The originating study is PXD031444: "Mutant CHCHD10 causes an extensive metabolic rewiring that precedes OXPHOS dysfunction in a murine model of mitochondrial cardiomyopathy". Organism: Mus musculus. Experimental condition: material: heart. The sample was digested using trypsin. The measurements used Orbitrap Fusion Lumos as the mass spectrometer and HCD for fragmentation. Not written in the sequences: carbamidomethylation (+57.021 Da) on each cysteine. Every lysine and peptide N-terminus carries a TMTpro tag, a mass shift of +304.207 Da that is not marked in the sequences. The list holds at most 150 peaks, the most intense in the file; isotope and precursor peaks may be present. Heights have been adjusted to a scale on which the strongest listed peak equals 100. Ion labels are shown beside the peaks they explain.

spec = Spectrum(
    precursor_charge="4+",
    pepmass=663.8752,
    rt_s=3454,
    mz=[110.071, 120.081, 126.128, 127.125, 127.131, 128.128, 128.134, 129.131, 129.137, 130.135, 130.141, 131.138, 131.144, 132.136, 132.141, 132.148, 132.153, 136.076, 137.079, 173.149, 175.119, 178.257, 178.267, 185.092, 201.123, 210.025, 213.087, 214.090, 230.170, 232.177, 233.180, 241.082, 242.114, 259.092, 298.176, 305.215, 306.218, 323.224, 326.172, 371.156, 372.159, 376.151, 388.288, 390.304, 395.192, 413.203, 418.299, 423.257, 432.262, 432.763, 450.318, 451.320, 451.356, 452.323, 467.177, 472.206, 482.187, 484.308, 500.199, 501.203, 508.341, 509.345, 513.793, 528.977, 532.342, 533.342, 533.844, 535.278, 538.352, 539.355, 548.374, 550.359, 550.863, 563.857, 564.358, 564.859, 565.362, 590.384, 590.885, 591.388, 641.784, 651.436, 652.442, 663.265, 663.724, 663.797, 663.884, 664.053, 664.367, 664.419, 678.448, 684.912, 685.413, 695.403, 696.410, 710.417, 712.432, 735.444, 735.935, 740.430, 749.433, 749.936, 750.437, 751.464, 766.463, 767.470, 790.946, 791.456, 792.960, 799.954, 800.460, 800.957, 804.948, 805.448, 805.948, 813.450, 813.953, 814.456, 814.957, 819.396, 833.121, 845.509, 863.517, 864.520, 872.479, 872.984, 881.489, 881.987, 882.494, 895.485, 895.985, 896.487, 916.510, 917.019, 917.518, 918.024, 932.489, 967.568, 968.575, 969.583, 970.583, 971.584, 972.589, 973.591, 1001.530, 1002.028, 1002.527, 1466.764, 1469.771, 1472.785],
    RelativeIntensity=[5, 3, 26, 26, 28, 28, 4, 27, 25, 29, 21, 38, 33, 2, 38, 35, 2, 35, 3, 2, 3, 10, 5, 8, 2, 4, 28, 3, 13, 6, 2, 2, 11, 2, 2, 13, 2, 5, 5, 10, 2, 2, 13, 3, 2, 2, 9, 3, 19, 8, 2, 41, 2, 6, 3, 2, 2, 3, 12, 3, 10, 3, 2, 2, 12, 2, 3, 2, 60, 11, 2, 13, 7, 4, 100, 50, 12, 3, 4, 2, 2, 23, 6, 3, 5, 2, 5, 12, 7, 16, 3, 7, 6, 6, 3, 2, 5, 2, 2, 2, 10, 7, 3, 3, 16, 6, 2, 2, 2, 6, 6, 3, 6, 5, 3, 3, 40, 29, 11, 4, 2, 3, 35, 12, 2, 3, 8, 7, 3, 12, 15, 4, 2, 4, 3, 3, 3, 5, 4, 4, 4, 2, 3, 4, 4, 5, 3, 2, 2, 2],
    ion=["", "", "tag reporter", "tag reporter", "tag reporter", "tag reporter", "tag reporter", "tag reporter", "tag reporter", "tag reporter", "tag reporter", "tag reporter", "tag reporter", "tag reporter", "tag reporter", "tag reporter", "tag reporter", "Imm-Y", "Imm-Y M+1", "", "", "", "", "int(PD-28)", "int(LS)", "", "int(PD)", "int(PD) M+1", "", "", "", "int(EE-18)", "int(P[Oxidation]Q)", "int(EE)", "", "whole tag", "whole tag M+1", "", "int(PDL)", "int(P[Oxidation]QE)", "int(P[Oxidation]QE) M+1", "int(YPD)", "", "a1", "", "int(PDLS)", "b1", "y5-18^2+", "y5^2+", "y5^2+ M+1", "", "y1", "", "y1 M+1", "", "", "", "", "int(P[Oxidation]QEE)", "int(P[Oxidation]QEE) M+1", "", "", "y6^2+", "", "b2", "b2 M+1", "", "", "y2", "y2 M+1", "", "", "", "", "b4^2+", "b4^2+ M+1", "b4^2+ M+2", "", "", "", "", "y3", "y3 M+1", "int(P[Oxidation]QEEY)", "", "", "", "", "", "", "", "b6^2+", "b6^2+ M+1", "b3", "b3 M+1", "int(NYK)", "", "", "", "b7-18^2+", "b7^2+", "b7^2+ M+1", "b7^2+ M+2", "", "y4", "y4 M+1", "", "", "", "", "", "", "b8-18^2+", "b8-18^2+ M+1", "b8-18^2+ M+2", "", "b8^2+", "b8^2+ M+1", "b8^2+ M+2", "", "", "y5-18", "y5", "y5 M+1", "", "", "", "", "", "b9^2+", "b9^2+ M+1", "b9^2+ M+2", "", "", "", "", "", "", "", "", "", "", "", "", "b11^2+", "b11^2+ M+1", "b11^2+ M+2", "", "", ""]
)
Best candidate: LNYKP[Oxidation]QEEYPDLSK [0.75]